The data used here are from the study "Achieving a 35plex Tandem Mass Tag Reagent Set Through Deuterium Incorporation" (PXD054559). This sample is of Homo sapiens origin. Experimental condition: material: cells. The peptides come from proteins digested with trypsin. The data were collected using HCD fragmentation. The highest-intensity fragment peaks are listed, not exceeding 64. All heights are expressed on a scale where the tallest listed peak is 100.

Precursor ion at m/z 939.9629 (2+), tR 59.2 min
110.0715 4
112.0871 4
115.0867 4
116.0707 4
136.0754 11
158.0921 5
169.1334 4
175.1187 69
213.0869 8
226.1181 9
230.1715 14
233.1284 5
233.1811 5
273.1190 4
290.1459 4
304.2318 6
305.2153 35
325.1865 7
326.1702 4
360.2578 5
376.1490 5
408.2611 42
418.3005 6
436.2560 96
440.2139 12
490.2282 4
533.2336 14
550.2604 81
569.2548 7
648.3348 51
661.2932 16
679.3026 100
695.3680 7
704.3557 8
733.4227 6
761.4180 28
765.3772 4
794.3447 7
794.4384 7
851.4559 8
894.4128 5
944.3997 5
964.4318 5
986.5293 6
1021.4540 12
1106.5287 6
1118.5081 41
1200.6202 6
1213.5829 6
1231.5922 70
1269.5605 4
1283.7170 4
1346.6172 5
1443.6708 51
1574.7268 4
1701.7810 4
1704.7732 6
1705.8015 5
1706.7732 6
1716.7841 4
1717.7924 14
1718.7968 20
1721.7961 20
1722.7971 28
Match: [TMTpro]-MPDLPGAVDEPYDR [99%]
Mods: a TMTpro tag on the N-terminus
Formula: C76[13C]7H128N18[15N]2O27S
Intensity explained: 78%
Cleavages seen: 11 of 13
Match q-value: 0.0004
Organism: Homo sapiens
Order not fixed by the main ion series: V8-D9, P11-Y12
Fragment matches: imm R-NH3 (112.09), imm Y (136.08), y1-NH3 (158.09), y1 (175.12), PD internal (213.09), PGA internal (226.12), y2-NH3 (273.12), y2 (290.15), intact tag (305.22), PGAV internal (325.19), PDL internal (326.17), PYD internal (376.15), a1 (408.26), b1 (436.26), PGAVD internal (440.21), y4-NH3 (533.23), y4 (550.26), PGAVDE internal (569.25), b3 (648.33), y5-H2O (661.29), y5 (679.30), a4 (733.42), b4 (761.42), y8 (964.43), b7 (986.53), y9 (1021.45), y10 (1118.51), b9 (1200.62), y11-H2O (1213.58), y11 (1231.59), y12 (1346.62), y13 (1443.67)